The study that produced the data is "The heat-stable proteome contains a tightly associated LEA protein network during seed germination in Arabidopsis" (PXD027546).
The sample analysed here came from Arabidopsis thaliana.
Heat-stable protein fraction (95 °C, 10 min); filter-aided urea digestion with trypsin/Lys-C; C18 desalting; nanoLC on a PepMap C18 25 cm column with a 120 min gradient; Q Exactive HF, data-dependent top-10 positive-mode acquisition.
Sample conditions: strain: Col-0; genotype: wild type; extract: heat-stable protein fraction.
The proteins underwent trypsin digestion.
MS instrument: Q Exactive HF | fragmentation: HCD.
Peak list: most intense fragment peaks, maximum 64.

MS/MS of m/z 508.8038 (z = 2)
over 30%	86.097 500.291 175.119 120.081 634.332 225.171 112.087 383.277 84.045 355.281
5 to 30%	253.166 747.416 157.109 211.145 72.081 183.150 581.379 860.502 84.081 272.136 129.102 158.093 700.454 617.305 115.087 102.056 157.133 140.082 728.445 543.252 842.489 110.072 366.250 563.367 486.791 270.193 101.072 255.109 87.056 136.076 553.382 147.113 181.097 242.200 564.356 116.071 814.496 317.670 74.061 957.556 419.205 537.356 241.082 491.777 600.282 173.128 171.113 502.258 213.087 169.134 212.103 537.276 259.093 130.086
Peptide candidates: {"RLIPTFNR": "firm"}
Mass error: +0.3 ppm; Share of listed intensity explained: 69%; Backbone bonds with an ion: 7 of 7; Measured neutral mass: 1015.593 Da; Order not shown by the fragments: none
Explained peaks: T immonium (74.061) | L/I immonium (86.097) | N immonium (87.056) | R-NH3 immonium (112.087) | F immonium (120.081) | y1-H2O (157.109) | y1-NH3 (158.093) | y1 (175.119) | internal IP-CO (183.150) | internal IP (211.145) | a2 (242.200) | b2-NH3 (253.166) | b2 (270.193) | y2-NH3 (272.136) | y5(2+) (317.670) | a3 (355.281) | b3-NH3 (366.250) | b3 (383.277) | y3-NH3 (419.205) | prec-NH3(2+) (500.291) | y4 (537.276) | a5 (553.382) | b5-H2O (563.367) | b5-NH3 (564.356) | b5 (581.379) | y5-NH3 (617.305) | y5 (634.332) | a6 (700.454) | b6 (728.445) | y6 (747.416) | a7 (814.496) | b7 (842.489) | y7 (860.502)